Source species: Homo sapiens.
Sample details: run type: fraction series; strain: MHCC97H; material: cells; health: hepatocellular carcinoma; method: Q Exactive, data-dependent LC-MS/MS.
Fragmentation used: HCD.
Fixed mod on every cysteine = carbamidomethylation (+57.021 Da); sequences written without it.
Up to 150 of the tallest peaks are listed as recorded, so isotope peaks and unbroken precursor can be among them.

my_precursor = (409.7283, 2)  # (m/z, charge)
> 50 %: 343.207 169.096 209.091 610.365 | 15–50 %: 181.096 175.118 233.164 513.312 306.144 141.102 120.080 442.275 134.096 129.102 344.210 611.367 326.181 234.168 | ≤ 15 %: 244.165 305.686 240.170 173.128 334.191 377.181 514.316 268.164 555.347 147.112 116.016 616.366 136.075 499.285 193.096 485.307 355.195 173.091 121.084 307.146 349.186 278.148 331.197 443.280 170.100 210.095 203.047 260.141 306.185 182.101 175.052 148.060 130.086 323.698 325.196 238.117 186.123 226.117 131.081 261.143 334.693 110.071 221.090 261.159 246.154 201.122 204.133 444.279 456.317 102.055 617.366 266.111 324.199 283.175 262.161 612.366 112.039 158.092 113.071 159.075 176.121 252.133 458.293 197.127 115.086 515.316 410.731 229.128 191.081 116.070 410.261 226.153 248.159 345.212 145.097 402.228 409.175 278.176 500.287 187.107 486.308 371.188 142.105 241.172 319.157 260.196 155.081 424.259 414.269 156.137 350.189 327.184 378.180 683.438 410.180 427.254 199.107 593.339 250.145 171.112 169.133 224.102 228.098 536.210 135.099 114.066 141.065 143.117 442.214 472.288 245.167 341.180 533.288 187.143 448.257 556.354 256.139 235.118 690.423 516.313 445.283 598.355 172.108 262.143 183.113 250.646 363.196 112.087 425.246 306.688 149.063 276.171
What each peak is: 175.12 = y1 | 246.15 = y2 | 343.21 = y3 | 442.28 = y4 | 513.31 = y5 | 610.37 = y6 | 305.69 = y6++ | 112.04 = b1 | 209.09 = b2 | 306.14 = b3 | 377.18 = b4 | 158.09 = y1-NH3 | 229.13 = y2-NH3 | 325.20 = y3-H2O | 326.18 = y3-NH3 | 425.25 = y4-NH3 | 593.34 = y6-NH3 | 191.08 = b2-H2O | 181.10 = a2 | 278.15 = a3 | 349.19 = a4 | 141.10 = internal PA-CO | 143.12 = internal AV-CO | 169.10 = internal PA | 169.13 = internal VP-CO | 171.11 = internal AV | 197.13 = internal VP | 268.16 = internal PAV | 112.09 = imm. R-NH3 | 142.11 = internal PA-CO isotope | 170.10 = internal PA isotope | 176.12 = y1 isotope | 182.10 = a2 isotope | 210.10 = b2 isotope | 306.19 = y6++ isotope | 306.69 = y6++ 2nd isotope | 307.15 = b3 isotope | 327.18 = y3-NH3 isotope | 344.21 = y3 isotope | 345.21 = y3 2nd isotope | 350.19 = a4 isotope | 443.28 = y4 isotope | 444.28 = y4 2nd isotope | 445.28 = y4 3rd isotope | 514.32 = y5 isotope | 515.32 = y5 2nd isotope | 611.37 = y6 isotope | 612.37 = y6 2nd isotope
Sequences that fit:
- [Gln->pyro-Glu]-QPPAVPAR - 99%
PTMs: cyclisation to pyroglutamate on the N-terminus | Elemental formula: C37H59N11O10 | Calculated monoisotopic mass: 817.4446 Da | Bond coverage: 7 of 7 | Protein match: Disabled homolog 2 (DAB2, P98082) | Protein positions: 662-669 | Measured neutral mass: 817.442 Da | Order not shown by the fragments: none